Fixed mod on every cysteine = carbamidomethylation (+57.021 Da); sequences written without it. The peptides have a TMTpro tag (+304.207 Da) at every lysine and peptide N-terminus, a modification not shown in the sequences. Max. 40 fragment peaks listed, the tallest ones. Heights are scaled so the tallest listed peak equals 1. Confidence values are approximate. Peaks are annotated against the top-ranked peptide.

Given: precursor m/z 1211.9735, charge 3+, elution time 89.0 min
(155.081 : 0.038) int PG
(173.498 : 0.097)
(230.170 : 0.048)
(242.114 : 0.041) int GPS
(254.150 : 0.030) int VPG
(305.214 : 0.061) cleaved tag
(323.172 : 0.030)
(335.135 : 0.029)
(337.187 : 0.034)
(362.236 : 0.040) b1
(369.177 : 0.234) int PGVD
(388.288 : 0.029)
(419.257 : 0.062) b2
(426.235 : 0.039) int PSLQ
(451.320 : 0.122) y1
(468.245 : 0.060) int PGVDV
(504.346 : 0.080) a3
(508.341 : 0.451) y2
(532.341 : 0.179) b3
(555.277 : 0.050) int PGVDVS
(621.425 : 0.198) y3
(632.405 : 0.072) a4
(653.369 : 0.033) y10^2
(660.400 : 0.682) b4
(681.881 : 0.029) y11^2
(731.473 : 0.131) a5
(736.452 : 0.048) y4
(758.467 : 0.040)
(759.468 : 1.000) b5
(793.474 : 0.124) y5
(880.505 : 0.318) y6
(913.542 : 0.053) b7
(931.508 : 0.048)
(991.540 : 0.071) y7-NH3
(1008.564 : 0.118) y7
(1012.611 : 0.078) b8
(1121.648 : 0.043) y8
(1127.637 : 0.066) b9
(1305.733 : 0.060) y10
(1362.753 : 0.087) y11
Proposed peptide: GGIQVPGVDVSSSLGGGSVEGQGPSLQSGDIGK, 99%
Modifications: only the fixed ones | Chemical formula: C142[13C]14H259N39[15N]4O55 | Precursor mass error: -4.3 ppm | Bond coverage: 18 of 32 | Order not fixed by the main ion series: P6-G7, V10-Q22, P24-S25

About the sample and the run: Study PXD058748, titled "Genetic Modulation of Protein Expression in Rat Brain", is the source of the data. Sample origin: Rattus norvegicus. Experimental condition: material: whole brain. The sample was digested using trypsin. Fragmentation: HCD; instrument: Orbitrap Fusion.